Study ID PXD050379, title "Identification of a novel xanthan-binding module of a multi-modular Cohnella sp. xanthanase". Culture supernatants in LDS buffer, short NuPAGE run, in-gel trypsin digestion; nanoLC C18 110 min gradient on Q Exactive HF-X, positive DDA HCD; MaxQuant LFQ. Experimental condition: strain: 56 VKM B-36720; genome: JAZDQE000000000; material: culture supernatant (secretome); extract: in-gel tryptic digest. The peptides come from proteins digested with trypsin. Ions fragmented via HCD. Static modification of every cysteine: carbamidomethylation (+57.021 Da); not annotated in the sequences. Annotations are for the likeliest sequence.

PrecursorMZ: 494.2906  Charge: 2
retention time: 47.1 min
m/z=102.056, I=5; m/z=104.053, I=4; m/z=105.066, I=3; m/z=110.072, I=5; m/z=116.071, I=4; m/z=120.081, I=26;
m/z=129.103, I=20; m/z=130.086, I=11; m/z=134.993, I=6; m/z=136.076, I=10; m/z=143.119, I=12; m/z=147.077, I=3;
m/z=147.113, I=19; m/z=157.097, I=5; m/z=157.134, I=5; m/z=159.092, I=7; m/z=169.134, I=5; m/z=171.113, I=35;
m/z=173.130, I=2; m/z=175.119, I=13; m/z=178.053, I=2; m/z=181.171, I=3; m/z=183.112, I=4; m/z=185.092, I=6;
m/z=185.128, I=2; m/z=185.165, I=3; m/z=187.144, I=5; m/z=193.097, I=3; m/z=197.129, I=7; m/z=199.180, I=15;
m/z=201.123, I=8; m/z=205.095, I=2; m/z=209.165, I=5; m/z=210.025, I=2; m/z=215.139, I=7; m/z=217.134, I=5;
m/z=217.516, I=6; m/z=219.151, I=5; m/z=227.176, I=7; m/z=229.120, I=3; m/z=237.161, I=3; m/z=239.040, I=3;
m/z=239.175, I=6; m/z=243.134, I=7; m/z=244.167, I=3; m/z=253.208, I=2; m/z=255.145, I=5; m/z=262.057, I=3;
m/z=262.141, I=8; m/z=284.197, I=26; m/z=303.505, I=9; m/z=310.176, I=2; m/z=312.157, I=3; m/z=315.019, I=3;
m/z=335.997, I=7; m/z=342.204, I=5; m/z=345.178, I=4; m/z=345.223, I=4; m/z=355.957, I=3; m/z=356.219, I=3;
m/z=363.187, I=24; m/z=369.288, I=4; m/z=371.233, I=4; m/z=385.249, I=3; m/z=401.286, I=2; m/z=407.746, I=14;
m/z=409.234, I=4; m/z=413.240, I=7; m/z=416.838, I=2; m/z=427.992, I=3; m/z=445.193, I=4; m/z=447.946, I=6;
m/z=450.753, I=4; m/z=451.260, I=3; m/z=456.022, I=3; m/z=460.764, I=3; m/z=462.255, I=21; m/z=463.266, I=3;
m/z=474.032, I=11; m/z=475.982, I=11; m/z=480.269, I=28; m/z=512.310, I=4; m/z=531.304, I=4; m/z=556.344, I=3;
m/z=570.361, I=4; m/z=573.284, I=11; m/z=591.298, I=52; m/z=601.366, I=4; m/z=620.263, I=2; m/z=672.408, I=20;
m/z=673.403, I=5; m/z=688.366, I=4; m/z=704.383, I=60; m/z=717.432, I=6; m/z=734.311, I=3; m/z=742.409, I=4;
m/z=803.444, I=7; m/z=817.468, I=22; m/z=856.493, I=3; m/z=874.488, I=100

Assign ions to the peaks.
874.49 → y8
704.38 → y6
591.30 → y5
171.11 → b2
284.20 → b3
363.19 → y3
817.47 → y7
462.26 → y4
129.10 → y1-H2O
147.11 → y1
199.18 → int. LI-CO
143.12 → a2
573.28 → y5-H2O
130.09 → y1-NH3
201.12 → int. VT
262.14 → y2
243.13 → int. IE
227.18 → int. LI
215.14 → int. IE-CO
413.24 → int. GLIE
102.06 → imm(E)
342.20 → int. IEV
409.23 → y7^2
183.11 → int. VT-H2O
345.18 → y3-H2O
445.19 → int. EVTD
356.22 → int. LIE
229.12 → int. EV
173.13 → int. VT-CO

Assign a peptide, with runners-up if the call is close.
- IGLIEVTDK	99%

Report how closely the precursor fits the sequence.
From the calculated m/z, 494.2897, an error of +1.9 ppm follows.

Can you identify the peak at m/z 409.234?
Peak m/z 409.234 -> y7^2: the last 7 residues (LIEVTDK), charge 2+.

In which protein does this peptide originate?
S-layer homology domain-containing protein (KB449_32355, A0ABT6TS52, Cohnella hashimotonis), residues 286 to 294.